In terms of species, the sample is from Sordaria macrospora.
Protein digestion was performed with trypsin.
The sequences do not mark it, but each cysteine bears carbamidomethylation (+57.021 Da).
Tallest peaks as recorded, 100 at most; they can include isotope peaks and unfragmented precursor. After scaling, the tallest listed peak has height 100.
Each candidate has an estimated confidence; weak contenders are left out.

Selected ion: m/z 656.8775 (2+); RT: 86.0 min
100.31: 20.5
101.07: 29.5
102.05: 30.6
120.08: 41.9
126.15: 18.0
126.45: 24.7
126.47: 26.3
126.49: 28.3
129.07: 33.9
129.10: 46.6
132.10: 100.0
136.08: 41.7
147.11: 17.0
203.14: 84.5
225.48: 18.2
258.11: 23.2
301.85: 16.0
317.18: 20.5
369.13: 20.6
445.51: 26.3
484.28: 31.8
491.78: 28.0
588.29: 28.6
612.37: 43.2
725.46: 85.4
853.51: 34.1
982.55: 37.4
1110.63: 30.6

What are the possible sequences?
KIQELLQEAGAL
Certainty: firm, 99%
Alternatives: none

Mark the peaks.
y1	132.10
y2	203.14
y6	588.29
b5	612.37
b6	725.46
b7	853.51
b8	982.55
b8²⁺	491.78
b10	1110.63
int AG	129.07
int QE	258.11
int IQEL	484.28
imm(Q)	101.07
imm(E)	102.05